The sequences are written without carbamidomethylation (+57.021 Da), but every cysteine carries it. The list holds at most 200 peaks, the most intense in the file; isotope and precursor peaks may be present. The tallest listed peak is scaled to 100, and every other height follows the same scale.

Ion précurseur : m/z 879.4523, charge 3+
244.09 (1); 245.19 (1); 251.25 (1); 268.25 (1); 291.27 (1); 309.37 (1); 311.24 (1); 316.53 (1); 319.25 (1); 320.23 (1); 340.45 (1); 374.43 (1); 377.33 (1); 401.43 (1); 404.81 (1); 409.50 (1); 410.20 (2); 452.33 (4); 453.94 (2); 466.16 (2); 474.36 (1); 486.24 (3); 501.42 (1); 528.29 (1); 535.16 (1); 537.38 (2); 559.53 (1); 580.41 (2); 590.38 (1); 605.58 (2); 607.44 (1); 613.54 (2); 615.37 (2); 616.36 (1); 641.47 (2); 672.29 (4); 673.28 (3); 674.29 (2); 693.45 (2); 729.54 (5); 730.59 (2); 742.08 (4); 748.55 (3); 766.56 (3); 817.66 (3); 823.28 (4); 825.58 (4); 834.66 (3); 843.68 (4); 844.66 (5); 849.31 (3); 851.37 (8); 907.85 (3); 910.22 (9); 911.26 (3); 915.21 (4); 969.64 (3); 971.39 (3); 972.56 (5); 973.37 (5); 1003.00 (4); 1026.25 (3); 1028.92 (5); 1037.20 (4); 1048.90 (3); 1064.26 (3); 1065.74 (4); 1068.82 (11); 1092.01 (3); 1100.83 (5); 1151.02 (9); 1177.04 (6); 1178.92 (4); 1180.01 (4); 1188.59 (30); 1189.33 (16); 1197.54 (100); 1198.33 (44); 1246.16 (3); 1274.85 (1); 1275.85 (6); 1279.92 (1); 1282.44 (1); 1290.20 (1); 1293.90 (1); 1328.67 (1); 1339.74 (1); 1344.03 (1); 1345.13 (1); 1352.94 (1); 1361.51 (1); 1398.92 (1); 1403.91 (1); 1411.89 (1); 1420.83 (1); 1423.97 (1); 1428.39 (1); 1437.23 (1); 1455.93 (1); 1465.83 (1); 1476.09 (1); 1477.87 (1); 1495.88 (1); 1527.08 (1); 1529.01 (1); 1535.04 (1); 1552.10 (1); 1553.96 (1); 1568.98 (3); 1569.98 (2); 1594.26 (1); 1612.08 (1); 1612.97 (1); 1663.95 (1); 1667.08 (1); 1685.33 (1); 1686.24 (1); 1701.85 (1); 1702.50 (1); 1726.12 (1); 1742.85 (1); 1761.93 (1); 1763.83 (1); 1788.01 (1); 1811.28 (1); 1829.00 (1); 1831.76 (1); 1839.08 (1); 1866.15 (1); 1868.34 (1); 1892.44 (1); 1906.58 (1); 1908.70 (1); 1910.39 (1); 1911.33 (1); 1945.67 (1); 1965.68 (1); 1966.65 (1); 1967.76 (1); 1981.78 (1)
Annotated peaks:
mz,ion
729.54,y7
1068.82,y10
972.56,y17 2+
1151.02,y20 2+
452.33,b3
693.45,b5
1065.74,b8
1178.92,b9
1568.98,b12
1197.54,b20 2+
1275.85,b10-H2O
1188.59,b20-H2O 2+
730.59,y7 13C
1180.01,b9 13C
1569.98,b12 13C
Potential peptides:
- (ac)-FFDLQMQLLDKFPIEGGQKDPK, 85%
- other, 15%
Elemental formula: C122H186N28O35S
Calculated monoisotopic mass: 2635.3356 Da
Bonds covered: 8 of 21
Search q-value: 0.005
Protein: SH3 and PX domain-containing protein 2A (SH3PXD2A, Q5TCZ1)
Position in protein: 47-68
Measured neutral mass: 2635.335 Da

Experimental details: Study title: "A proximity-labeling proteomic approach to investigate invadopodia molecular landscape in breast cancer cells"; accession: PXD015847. The sample was prepared from Homo sapiens. Sample conditions: strain: MDA-MB-231; material: cells; extract: avidin pulldown of biotinylated proteins. The protease here was trypsin. The data come from LTQ Orbitrap Velos. Fragments were measured at unit resolution, so match them within 0.5 m/z.